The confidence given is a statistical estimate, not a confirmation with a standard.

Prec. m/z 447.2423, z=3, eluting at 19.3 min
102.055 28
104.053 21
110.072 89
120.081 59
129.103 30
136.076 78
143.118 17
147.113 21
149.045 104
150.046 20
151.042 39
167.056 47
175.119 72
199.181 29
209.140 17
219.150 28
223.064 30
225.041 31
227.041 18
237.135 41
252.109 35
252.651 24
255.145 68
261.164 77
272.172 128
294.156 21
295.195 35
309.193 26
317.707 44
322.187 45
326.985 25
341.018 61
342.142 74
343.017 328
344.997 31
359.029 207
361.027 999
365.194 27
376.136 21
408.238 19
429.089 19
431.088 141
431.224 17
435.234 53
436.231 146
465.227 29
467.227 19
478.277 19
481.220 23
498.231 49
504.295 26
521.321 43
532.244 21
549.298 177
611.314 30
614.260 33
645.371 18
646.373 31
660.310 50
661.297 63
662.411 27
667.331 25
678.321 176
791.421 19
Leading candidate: ALHNILENYPR
Estimated probability: 99%
Backbone bonds with an ion: 6 of 10 | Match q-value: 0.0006 | Protein match: Uncharacterized protein (VC_1492, Q9KRZ1) | Protein positions: 365-375 | Protein's organism: Vibrio cholerae | Observed mass: 1338.705 Da | Order taken from the database: A1-H3, E7-N8
Assignments: 175.12 y1, 272.17 y2, 435.23 y3, 678.32 y5, 322.19 b3, 436.23 b4, 255.15 y2-NH3, 660.31 y5-H2O, 661.30 y5-NH3, 645.37 b6-NH3, 408.24 a4, 365.19 internal LHN, 478.28 internal LHNI, 102.06 E immonium, 110.07 H immonium, 136.08 Y immonium
Probable co-eluting peptide: HVPM(ox)MLIGVHGE, charge 3, m/z 445.89; its peaks: 237.14 b2, 342.14 y3, 481.22 b4, 498.23 y5, 611.31 y6

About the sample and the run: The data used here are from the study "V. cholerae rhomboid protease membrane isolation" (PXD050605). The sample originates from Vibrio cholerae O1 biovar El Tor str. N16961. Sample details: strain: N16961; material: membrane fraction; fraction: gel band 10. Peptides were generated by digestion with trypsin. The instrument in this experiment was Orbitrap Fusion Lumos.